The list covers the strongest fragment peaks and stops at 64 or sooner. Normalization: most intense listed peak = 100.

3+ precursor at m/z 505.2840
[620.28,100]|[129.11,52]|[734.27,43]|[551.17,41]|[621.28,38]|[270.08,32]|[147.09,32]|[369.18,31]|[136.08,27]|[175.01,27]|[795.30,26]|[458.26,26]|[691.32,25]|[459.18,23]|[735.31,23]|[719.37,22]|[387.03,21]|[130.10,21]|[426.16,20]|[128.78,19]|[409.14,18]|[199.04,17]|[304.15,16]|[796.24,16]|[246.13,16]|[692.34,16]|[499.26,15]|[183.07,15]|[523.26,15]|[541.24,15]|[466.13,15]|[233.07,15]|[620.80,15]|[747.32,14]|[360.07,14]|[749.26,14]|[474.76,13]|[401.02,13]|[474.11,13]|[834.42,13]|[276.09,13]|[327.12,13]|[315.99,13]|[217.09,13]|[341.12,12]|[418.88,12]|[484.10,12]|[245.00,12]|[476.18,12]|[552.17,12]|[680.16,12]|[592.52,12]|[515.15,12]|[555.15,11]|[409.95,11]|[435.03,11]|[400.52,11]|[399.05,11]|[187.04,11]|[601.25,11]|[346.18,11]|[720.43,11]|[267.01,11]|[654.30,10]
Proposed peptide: LRVPPGVDEAAYVK
ID confidence: 0.99
Explained intensity: 40% | Backbone bonds with an ion: 10 of 13 | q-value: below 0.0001 | Source protein: Aconitate hydratase B (Tery_0664, Q118H1) | Residues: 51-64 | Species: Trichodesmium erythraeum | Order taken from the database: L1-R2
Fragment ions: 129.11 [y1-H2O] | 136.08 [Imm-Y] | 147.09 [y1] | 246.13 [y2] | 270.08 [b2] | 360.07 [b7++] | 369.18 [b3] | 409.14 [y3] | 476.18 [y9++] | 551.17 [y5] | 552.17 [y5 isotope] | 620.28 [b6] | 680.16 [y6] | 719.37 [b7] | 720.43 [b7 isotope] | 795.30 [y7] | 796.24 [y7 isotope] | 834.42 [b8]

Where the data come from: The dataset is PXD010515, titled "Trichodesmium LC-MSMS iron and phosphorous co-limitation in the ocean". Organism(s): Trichodesmium erythraeum IMS101. Sample details: strain: IMS101. The digest was prepared with trypsin. Data acquired on Orbitrap Fusion. Fragment masses are of low resolution, good to about 0.5 m/z.